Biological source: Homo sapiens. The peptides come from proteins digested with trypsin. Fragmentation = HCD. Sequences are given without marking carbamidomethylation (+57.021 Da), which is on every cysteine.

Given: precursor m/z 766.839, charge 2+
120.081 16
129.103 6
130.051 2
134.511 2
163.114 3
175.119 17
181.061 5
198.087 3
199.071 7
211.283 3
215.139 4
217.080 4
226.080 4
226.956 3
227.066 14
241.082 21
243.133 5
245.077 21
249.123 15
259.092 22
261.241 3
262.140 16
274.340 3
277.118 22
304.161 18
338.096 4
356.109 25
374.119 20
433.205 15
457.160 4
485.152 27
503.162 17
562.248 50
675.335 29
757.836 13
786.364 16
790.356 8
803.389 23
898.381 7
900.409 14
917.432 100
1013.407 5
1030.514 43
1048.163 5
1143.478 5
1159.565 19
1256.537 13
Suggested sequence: Q[Deamidated]DEEINQIEEER - high, 99%
Modified residues: deamidation on Q1 | Theoretical neutral mass: 1531.6638 Da | Cleavages seen: 10 of 11 | Residues the ladder does not order: Q1-D2
Fragment matches:
- 175.119: y1
- 304.161: y2
- 433.205: y3
- 562.248: y4
- 675.335: y5
- 803.389: y6
- 917.432: y7
- 1030.514: y8
- 1159.565: y9
- 245.077: b2
- 374.119: b3
- 503.162: b4
- 786.364: y6-NH3
- 900.409: y7-NH3
- 227.066: b2-H2O
- 356.109: b3-H2O
- 485.152: b4-H2O
- 217.080: a2
- 757.836: p-H2O++
- 215.139: internal EI-CO
- 241.082: internal EE-H2O
- 243.133: internal EI
- 259.092: internal EE